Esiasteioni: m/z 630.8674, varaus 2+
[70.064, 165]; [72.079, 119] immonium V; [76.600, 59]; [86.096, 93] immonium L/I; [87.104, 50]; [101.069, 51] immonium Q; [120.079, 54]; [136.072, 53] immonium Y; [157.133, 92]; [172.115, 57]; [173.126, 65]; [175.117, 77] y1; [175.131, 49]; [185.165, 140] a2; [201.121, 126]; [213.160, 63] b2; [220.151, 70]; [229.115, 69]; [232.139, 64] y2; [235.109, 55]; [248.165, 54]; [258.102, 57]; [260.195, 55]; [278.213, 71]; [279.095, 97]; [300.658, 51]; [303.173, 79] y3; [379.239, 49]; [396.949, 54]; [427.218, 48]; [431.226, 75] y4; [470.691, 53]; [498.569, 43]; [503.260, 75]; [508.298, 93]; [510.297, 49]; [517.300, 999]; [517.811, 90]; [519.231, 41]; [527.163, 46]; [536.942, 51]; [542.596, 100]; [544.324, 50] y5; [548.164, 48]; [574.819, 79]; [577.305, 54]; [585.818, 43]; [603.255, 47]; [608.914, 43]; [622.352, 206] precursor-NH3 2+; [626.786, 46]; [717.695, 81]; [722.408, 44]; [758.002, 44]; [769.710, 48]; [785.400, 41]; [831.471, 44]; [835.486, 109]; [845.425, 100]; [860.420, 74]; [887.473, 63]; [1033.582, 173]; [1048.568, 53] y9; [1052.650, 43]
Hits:
1) VLYDILIQAGR [confident]
Modified residues: none | Theoretical neutral mass: 1259.7238 Da | Precursor mass error: -2.8 ppm | Cleavages seen: 6 of 10 | From protein: Splicing factor 3B subunit 4 (L484_012633, W9SHM1) | Residues: 22-32 | Neutral mass: 1259.720 Da | Order not shown by the fragments: V1-L2, Y3-L6

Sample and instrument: Species sampled: Morus alba. The sample: material: suspension culture cells; extract: total protein, phenol extraction, tryptic digest. Protein digestion was performed with trypsin. Instrument and fragmentation method: 6550 iFunnel Q-TOF LC/MS, CID.